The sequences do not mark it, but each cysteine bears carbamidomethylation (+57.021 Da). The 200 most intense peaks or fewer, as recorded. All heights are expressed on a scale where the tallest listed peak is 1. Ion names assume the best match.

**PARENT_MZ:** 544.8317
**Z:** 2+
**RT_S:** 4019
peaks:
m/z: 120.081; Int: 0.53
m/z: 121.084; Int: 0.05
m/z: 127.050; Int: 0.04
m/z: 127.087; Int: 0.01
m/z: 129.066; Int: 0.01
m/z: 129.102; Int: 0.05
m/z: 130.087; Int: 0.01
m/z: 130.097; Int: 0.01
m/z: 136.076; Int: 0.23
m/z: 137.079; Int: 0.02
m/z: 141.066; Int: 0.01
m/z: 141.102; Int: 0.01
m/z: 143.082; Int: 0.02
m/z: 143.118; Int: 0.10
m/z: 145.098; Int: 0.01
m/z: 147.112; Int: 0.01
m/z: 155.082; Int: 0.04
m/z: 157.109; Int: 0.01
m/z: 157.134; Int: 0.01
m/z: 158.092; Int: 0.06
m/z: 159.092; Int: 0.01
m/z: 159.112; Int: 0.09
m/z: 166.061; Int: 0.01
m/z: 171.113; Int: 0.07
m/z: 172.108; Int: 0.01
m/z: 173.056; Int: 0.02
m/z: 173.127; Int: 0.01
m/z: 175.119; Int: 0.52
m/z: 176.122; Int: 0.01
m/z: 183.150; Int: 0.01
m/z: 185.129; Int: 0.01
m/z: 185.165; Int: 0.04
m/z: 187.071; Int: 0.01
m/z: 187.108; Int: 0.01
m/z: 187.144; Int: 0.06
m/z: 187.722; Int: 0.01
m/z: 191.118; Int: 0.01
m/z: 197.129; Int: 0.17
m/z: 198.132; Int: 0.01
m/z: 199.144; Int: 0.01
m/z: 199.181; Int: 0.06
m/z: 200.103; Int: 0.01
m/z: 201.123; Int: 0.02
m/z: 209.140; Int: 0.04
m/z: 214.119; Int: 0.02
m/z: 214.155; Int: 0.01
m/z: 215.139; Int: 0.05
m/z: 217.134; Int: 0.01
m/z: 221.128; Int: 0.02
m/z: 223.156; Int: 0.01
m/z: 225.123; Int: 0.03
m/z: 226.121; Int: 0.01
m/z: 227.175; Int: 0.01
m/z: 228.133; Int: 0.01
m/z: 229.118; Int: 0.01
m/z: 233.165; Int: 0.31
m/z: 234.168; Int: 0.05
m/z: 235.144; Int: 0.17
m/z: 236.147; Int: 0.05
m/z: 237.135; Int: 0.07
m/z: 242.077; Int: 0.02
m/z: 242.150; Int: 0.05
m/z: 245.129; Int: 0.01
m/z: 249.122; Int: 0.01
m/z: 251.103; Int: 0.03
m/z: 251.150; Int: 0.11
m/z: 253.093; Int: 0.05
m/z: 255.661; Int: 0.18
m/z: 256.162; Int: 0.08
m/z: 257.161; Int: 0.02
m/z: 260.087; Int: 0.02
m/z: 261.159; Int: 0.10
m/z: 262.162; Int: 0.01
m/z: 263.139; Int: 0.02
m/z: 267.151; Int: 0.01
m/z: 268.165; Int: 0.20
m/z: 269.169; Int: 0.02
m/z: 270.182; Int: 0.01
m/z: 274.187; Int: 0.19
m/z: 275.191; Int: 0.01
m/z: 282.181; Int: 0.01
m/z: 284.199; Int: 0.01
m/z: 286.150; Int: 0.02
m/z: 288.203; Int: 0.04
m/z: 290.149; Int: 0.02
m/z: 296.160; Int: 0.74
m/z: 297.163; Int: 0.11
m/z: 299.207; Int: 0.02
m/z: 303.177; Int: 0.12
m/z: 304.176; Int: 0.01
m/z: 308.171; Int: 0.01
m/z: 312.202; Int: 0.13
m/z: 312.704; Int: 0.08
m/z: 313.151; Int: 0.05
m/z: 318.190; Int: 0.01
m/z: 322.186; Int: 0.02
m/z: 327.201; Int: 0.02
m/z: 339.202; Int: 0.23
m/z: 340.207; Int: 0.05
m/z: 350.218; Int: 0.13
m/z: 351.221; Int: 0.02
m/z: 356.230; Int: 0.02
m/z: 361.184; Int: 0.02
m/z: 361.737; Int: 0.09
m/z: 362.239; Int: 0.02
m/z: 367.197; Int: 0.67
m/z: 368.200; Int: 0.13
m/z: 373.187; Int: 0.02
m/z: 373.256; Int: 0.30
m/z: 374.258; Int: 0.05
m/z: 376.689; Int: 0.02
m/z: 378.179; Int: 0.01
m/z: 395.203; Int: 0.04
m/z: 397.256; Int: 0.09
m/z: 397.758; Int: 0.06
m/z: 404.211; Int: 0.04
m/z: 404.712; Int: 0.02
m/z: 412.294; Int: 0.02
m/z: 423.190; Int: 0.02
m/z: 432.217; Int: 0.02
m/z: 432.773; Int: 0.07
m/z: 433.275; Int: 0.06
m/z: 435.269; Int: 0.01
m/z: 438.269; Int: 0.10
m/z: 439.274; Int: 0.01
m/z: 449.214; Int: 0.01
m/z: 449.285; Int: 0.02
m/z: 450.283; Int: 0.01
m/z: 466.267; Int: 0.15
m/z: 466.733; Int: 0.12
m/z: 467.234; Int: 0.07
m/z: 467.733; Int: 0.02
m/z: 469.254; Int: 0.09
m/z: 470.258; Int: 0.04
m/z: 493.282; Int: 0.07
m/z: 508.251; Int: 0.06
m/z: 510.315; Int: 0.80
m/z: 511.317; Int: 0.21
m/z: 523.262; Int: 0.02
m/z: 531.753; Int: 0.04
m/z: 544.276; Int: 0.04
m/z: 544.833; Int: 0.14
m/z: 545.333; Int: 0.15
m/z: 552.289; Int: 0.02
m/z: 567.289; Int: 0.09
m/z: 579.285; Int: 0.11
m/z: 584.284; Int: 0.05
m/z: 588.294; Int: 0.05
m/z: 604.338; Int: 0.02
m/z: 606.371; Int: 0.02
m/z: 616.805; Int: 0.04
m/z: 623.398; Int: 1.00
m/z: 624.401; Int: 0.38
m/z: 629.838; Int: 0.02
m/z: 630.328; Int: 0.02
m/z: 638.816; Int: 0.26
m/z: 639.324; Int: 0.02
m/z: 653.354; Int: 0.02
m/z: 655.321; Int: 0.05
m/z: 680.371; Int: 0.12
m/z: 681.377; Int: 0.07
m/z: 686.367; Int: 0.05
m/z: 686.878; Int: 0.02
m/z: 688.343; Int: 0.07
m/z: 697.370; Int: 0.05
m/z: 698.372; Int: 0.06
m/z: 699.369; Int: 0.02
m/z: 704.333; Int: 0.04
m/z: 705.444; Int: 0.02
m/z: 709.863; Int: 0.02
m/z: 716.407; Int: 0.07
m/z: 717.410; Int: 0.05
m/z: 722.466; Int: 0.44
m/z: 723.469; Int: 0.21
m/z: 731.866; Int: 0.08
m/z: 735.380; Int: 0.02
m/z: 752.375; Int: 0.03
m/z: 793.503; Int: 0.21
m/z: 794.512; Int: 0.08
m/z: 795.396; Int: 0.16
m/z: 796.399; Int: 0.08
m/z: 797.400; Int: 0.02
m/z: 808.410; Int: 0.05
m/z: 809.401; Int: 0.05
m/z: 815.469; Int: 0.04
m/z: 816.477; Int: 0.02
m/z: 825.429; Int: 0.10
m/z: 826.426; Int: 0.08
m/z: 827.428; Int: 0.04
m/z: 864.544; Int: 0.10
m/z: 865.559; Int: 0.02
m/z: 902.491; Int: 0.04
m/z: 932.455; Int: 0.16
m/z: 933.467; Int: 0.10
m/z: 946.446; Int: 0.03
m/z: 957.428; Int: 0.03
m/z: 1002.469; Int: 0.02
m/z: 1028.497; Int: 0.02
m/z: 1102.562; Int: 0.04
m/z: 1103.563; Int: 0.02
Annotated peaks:
| m/z | ion |
|---|---|
| 143.08 | internal AA |
| 143.12 | internal AV-CO |
| 157.11 | y1-H2O |
| 157.13 | internal LA-CO |
| 158.09 | y1-NH3 |
| 171.11 | internal AV |
| 175.12 | y1 |
| 176.12 | y1 iso1 |
| 185.13 | internal LA |
| 197.13 | a2 |
| 198.13 | a2 iso1 |
| 199.14 | internal VV |
| 209.14 | internal HV-CO |
| 223.16 | internal LH-CO |
| 225.12 | b2 |
| 237.14 | internal HV |
| 242.15 | internal AAV |
| 251.15 | internal LH |
| 256.16 | internal LAA |
| 257.16 | y2-NH3 |
| 268.17 | a3 |
| 269.17 | a3 iso1 |
| 274.19 | y2 |
| 275.19 | y2 iso1 |
| 284.20 | internal AVL |
| 296.16 | b3 |
| 297.16 | b3 iso1 |
| 312.20 | y5++ |
| 312.70 | y5++ iso1 |
| 339.20 | a4 |
| 340.21 | a4 iso1 |
| 350.22 | internal VLH |
| 351.22 | internal VLH iso1 |
| 356.23 | y3-NH3 |
| 361.74 | y6++ |
| 362.24 | y6++ iso1 |
| 367.20 | b4 |
| 368.20 | b4 iso1 |
| 373.26 | y3 |
| 374.26 | y3 iso1 |
| 397.26 | y7++ |
| 397.76 | y7++ iso1 |
| 432.77 | y8++ |
| 433.28 | y8++ iso1 |
| 438.27 | a5 |
| 439.27 | a5 iso1 |
| 449.29 | internal VLHV |
| 450.28 | internal VLHV iso1 |
| 466.27 | b5 |
| 510.32 | y4 |
| 511.32 | y4 iso1 |
| 544.83 | prec++ |
| 545.33 | prec++ iso1 |
| 606.37 | y5-NH3 |
| 623.40 | y5 |
| 624.40 | y5 iso1 |
| 705.44 | y6-NH3 |
| 716.41 | b7 |
| 717.41 | b7 iso1 |
| 722.47 | y6 |
| 723.47 | y6 iso1 |
| 793.50 | y7 |
| 794.51 | y7 iso1 |
| 815.47 | b8 |
| 816.48 | b8 iso1 |
| 864.54 | y8 |
| 865.56 | y8 iso1 |
Sequences that fit:
- [-17.0265]-QLAAVLHVVR	near certain, 99%
Mods: cyclisation to pyroglutamate on the N-terminus | Molecular formula: C50H85N15O12 | Monoisotopic mass: 1087.6502 Da | Precursor error: -1.3 ppm | Protein match: Mycocerosic acid synthase-like polyketide synthase (pks5, O53901)

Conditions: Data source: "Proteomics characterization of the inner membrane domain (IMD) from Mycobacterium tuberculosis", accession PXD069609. This one is from Mycobacterium tuberculosis TBR27. The sample: material: inner membrane domain fraction; medium: Middlebrook 7H9 with OADC. The digest was prepared with trypsin. The experiment used Q Exactive as its mass spectrometer.